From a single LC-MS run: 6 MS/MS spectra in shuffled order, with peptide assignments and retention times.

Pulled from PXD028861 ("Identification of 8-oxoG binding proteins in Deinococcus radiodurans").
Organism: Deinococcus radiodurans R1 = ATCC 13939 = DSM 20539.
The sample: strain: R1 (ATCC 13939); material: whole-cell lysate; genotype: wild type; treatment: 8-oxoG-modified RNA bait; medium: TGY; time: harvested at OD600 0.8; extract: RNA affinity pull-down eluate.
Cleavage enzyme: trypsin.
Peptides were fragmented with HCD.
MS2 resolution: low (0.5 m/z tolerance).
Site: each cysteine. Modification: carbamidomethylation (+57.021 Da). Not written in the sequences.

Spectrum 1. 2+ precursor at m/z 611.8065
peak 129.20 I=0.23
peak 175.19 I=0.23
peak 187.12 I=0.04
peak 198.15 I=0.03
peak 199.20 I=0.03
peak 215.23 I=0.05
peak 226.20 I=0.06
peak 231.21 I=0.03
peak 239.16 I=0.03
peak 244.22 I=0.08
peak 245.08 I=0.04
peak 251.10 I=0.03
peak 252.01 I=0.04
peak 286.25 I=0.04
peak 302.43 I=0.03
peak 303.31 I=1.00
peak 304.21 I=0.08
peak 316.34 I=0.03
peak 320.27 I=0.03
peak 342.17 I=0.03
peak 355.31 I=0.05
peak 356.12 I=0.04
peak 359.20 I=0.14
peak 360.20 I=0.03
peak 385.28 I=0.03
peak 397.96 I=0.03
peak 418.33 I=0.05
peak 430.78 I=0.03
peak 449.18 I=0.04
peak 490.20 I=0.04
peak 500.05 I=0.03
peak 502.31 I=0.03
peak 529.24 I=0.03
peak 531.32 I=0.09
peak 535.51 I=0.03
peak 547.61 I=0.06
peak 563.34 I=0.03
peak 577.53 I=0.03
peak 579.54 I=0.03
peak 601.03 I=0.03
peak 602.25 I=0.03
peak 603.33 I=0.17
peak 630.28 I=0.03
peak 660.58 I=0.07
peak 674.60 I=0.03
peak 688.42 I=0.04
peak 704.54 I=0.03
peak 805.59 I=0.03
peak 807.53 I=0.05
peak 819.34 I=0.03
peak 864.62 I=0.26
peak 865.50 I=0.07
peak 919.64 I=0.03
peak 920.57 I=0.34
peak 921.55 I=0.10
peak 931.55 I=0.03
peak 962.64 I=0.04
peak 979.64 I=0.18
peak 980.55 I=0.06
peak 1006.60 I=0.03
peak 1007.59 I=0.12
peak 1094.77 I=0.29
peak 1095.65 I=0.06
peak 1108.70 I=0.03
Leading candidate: KDDGFELDKR
Estimated confidence: near certain, 99%
Assignments:
175.19 → y_1
303.31 → y_2
418.33 → y_3
531.32 → y_4
660.58 → y_5
807.53 → y_6
864.62 → y_7
979.64 → y_8
1094.77 → y_9
244.22 → b_2
359.20 → b_3
563.34 → b_5
805.59 → b_7
920.57 → b_8
286.25 → y_2-NH3
962.64 → y_8-NH3
226.20 → b_2-H2O
342.17 → b_3-NH3
360.20 → b_3+i
865.50 → y_7+i
921.55 → b_8+i
980.55 → y_8+i
1095.65 → y_9+i
Elution time: 27.6 minutes

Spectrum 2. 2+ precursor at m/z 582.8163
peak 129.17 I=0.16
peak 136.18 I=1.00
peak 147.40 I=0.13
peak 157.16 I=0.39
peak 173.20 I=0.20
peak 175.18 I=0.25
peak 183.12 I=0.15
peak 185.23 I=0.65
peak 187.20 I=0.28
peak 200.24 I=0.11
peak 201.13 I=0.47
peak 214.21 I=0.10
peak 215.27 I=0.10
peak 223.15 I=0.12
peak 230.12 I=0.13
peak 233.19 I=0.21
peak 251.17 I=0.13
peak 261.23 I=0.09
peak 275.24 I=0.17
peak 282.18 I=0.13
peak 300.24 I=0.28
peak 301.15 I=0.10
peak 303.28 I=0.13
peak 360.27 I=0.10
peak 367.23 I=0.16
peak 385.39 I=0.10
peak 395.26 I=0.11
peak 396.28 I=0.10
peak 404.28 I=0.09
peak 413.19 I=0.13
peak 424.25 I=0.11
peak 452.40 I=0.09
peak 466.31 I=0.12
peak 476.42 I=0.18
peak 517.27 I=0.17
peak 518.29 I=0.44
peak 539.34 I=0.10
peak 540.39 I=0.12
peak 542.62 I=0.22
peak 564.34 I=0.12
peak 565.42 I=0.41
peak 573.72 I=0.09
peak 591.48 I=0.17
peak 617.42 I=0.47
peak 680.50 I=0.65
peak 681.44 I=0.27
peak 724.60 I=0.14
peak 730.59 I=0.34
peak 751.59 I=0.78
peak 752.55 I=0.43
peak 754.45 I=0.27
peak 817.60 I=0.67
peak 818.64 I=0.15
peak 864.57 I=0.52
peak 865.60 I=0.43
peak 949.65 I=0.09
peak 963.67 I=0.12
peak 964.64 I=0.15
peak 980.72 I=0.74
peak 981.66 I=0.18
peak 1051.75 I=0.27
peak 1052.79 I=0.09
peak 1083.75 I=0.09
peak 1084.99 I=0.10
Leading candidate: LAYSLVNEGAK
Estimated confidence: near certain, 99%
Assignments:
147.40 → y_1
275.24 → y_3
404.28 → y_4
518.29 → y_5
617.42 → y_6
730.59 → y_7
817.60 → y_8
980.72 → y_9
1051.75 → y_10
185.23 → b_2
200.24 → y_2-H2O
157.16 → a_2
136.18 → imm Y
818.64 → y_8+i
981.66 → y_9+i
1052.79 → y_10+i
Elution time: 52.7 minutes

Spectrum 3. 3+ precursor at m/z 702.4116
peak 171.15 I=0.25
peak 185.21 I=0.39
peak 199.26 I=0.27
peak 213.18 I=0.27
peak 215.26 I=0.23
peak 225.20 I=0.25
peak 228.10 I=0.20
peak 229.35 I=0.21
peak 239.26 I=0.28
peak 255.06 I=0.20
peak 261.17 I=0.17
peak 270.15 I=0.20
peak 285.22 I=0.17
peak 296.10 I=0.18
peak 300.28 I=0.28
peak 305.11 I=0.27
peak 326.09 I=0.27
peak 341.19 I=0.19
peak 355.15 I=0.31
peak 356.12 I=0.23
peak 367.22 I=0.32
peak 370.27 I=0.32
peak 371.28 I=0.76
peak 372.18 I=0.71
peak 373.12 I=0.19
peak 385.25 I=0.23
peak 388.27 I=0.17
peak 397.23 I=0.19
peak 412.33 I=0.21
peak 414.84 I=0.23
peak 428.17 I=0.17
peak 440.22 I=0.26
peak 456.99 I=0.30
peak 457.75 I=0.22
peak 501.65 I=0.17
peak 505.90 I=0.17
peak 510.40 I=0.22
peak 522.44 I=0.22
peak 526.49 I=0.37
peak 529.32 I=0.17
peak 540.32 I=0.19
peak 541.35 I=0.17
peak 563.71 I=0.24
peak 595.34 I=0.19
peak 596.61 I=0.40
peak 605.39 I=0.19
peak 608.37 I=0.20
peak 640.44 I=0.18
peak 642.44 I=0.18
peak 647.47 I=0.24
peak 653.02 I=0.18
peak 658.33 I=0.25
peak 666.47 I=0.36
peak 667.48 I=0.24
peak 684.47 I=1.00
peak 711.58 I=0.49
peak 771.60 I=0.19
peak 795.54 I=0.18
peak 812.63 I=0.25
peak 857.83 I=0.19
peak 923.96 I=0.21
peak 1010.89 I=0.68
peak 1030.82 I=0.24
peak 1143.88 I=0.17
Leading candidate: IVLLVQDDQAPTTPLLQIK
Estimated confidence: near certain, 99%
Assignments:
388.27 → y_3
711.58 → y_6
812.63 → y_7
1010.89 → y_9
505.90 → y_9²⁺
605.39 → y_11²⁺
213.18 → b_2
666.47 → b_6
647.47 → b_12²⁺
923.96 → b_17²⁺
370.27 → y_3-H2O
795.54 → y_7-NH3
185.21 → a_2
Elution time: 102.3 minutes

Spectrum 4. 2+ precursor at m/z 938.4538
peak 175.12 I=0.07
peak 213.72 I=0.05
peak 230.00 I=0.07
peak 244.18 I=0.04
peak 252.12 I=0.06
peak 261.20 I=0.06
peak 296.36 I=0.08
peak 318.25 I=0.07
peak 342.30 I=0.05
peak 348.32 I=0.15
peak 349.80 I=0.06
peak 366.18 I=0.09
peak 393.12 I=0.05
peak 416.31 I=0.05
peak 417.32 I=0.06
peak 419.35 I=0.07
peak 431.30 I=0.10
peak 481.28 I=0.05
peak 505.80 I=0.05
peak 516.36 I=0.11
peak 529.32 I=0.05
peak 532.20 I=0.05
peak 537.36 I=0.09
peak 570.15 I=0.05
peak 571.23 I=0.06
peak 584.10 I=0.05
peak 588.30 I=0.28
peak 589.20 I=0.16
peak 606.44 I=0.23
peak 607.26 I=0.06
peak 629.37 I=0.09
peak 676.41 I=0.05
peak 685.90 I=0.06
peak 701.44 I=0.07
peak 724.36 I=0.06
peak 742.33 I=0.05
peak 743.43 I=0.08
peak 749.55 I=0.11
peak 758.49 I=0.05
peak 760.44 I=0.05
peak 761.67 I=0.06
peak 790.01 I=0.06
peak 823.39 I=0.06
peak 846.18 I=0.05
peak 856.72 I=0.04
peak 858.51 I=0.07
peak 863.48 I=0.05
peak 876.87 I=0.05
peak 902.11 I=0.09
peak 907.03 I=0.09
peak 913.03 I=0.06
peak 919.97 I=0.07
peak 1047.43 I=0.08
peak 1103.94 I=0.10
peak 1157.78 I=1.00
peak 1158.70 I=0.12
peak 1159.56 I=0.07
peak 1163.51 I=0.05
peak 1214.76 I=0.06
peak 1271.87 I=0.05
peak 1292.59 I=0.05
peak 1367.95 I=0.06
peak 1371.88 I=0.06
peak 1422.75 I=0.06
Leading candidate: [-17.0265]-QETYTIPNSVEDVEIR
Estimated confidence: near certain, 98%
Assignments:
175.12 → y_1
417.32 → y_3
516.36 → y_4
760.44 → y_6
1157.78 → y_10
1371.88 → y_12
342.30 → b_3
606.44 → b_5
743.43 → y_6-NH3
588.30 → b_5-H2O
701.44 → b_6-H2O
607.26 → b_5+i
1158.70 → y_10+i
Elution time: 95.5 minutes

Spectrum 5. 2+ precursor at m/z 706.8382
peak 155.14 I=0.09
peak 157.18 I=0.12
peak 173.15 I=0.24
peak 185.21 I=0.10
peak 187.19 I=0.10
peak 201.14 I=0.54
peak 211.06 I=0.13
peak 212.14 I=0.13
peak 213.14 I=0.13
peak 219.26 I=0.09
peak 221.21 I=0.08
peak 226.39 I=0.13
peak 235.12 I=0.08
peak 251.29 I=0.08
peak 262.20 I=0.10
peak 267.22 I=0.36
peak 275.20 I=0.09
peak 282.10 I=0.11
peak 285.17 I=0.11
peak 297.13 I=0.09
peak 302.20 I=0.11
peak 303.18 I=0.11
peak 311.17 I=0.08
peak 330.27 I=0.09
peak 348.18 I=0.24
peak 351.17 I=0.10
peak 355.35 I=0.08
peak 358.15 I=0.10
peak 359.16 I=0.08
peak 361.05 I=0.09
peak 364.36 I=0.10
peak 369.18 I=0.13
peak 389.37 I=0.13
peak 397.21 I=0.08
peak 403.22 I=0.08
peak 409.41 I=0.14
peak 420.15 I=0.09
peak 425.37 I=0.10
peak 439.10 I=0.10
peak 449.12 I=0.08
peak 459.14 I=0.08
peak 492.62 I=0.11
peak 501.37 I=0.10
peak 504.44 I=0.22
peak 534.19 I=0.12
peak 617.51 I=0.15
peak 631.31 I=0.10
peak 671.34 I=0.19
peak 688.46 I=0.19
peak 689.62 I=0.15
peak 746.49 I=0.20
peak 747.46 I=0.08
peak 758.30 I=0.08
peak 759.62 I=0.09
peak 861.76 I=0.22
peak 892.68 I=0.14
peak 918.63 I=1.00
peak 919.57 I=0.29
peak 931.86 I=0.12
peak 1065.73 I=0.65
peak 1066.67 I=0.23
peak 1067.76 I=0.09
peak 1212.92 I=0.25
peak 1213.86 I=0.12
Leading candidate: AEFFGDELDTLR
Estimated confidence: near certain, 99%
Assignments:
389.37 → y_3
504.44 → y_4
617.51 → y_5
746.49 → y_6
861.76 → y_7
918.63 → y_8
1065.73 → y_9
1212.92 → y_10
201.14 → b_2
348.18 → b_3
157.18 → y_1-H2O
330.27 → b_3-H2O
173.15 → a_2
747.46 → y_6+i
919.57 → y_8+i
1066.67 → y_9+i
1213.86 → y_10+i
Elution time: 90.8 minutes

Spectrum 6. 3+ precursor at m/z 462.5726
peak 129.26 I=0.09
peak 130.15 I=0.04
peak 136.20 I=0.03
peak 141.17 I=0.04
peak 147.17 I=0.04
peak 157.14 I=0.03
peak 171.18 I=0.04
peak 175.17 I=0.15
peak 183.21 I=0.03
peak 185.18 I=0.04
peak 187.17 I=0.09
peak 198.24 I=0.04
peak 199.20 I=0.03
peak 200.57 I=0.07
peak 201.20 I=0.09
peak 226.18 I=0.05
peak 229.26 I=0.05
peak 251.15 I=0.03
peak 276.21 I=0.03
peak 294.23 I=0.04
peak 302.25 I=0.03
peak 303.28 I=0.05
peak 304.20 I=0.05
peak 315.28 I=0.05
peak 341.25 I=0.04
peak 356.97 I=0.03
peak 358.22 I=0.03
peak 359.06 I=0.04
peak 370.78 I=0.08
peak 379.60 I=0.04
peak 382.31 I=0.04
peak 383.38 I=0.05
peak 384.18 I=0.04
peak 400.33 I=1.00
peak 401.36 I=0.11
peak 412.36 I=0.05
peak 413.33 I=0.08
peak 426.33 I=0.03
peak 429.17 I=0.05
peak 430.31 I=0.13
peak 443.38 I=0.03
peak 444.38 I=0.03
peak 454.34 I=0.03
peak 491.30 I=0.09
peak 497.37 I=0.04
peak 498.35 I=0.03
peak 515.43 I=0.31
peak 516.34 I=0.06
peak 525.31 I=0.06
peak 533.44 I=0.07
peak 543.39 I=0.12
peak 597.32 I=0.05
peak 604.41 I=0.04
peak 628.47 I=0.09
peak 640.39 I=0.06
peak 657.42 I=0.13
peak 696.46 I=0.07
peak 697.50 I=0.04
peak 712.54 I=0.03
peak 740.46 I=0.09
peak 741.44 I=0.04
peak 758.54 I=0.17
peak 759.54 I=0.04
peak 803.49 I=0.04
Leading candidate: KGEDLNTLDPQR
Estimated confidence: near certain, 99%
Assignments:
175.17 → y_1
303.28 → y_2
400.33 → y_3
515.43 → y_4
628.47 → y_5
315.28 → b_3
430.31 → b_4
543.39 → b_5
657.42 → b_6
758.54 → b_7
382.31 → y_3-H2O
497.37 → y_4-H2O
740.46 → b_7-H2O
413.33 → y_7-H2O²⁺ or b_4-NH3
401.36 → y_3+i
516.34 → y_4+i
759.54 → b_7+i
Elution time: 37.3 minutes